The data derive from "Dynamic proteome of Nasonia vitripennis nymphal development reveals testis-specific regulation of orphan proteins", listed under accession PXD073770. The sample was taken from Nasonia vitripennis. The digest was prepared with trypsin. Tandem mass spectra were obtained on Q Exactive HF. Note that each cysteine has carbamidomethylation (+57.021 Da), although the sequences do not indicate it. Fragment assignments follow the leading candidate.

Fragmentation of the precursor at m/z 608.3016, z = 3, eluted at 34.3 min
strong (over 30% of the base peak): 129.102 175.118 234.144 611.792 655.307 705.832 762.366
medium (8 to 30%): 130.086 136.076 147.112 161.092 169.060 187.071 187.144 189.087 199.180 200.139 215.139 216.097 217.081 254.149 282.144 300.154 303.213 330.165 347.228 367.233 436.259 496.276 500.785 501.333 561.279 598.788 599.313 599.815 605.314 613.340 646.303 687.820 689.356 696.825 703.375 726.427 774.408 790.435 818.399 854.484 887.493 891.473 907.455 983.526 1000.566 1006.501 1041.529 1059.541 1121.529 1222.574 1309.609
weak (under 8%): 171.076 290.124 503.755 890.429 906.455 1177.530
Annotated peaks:
ion	m/z
y1 +K	147.112
y2 +S	234.144
y3 +I	347.228
y5 +EE	605.314
y7 +GK	790.435
y8 +T	891.473
y9 +D	1006.501
y9^2	503.755
y10 +D	1121.529
y11 +T	1222.574
y11^2	611.792
y12 +S	1309.609
y12^2	655.307
y13^2 +T	705.832
y14^2 +I	762.366
b2 +EG	187.071
b3 +I	300.154
y1-18	129.102
y1-17	130.086
y12-18^2	646.303
y13-18^2	696.825
b2-18	169.060
b3-18	282.144
b5-18	496.276
int. TS-28	161.092
int. TS-18	171.076
int. IT-28	187.144
int. TS	189.087
int. IT	215.139
Proposed peptide: EGIITSTDDTGKEEISK
Confidence: very strong, 99%
Alternative assignments: nothing close
Molecular formula: C75H127N19O33
Source protein: Heat shock protein 75 kDa, mitochondrial (A0A7M7Q761)
Location: 455-471
Another precursor seems to contribute: SEILAAVDDKR/2 at m/z 608.83, with y1 175.118, b2 217.081, y2 303.213, b3 330.165, y6 703.375, y7 774.408, y8 887.493